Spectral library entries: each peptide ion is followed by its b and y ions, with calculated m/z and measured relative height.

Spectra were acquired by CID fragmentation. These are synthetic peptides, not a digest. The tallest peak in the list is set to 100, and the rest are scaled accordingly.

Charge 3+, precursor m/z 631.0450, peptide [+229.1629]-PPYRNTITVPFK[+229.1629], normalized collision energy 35
310.7021	16 [y3(2+)];
360.2363	1 [y4(2+)];
372.2237	7 [b4(2+)];
376.2757	29 [y1];
410.7601	4 [y5(2+)];
429.2452	14 [b5(2+)];
467.3022	4 [y6(2+)];
479.7690	8 [b6(2+)];
517.8260	1 [y7(2+)];
523.3442	23 [y2];
536.3110	15 [b7(2+)];
574.8475	4 [y8(2+)];
587.3391	70 [b3];
620.3969	100 [y3];
636.3691	14 [b9(2+)];
652.8980	3 [y9(2+)];
684.8955	4 [b10(2+)];
719.4653	14 [y4];
734.4297	1 [y10(2+)];
743.4402	1 [b4];
758.4297	5 [b11(2+)];
782.9561	15 [y11(2+)];
820.5130	12 [y5];
857.4831	1 [b5];
933.5970	3 [y6];
1071.6149	3 [b7];
1148.6876	1 [y8];
1172.6625	5 [b8];
1271.7310	12 [b9]

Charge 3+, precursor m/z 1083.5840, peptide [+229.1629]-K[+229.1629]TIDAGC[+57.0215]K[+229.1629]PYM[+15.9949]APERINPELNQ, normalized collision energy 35
458.7970	5 [b4(2+)];
587.4281	10 [b1];
600.2988	5 [y5];
781.4706	40 [b8(2+)];
801.5599	5 [b3];
829.9969	5 [b9(2+)];
911.5286	15 [b10(2+)];
916.5868	100 [b4];
983.5269	15 [y8];
985.0463	10 [b11(2+)];
987.6239	5 [b5];
1020.5649	10 [b12(2+)];
1023.0380	10 [y15(2+)];
1133.6125	10 [b14(2+)];
1167.0826	75 [y18(2+)];
1209.6222	15 [y10];
1211.6631	5 [b15(2+)];
1280.6593	10 [y11];
1325.2267	20 [b17(2+)];
1331.6620	5 [y21(2+)];
1438.2743	5 [b19(2+)];
1494.8163	5 [b20(2+)];
1687.8108	5 [y14]

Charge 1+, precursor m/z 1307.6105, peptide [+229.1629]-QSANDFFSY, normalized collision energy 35
445.2608	5 [b2];
516.2979	7 [b3];
630.3409	11 [b4];
745.3678	100 [b5];
892.4362	48 [b6];
1039.5046	67 [b7];
1126.5366	38 [b8]

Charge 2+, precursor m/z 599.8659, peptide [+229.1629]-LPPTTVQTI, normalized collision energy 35
233.1496	29 [y2];
343.2543	94 [b1];
361.2082	41 [y3];
460.2766	24 [y4];
537.3598	6 [b3];
561.3243	24 [y5];
638.4075	12 [b4];
739.4551	24 [b5];
838.5236	100 [b6];
856.4775	76 [y8];
966.5822	71 [b7]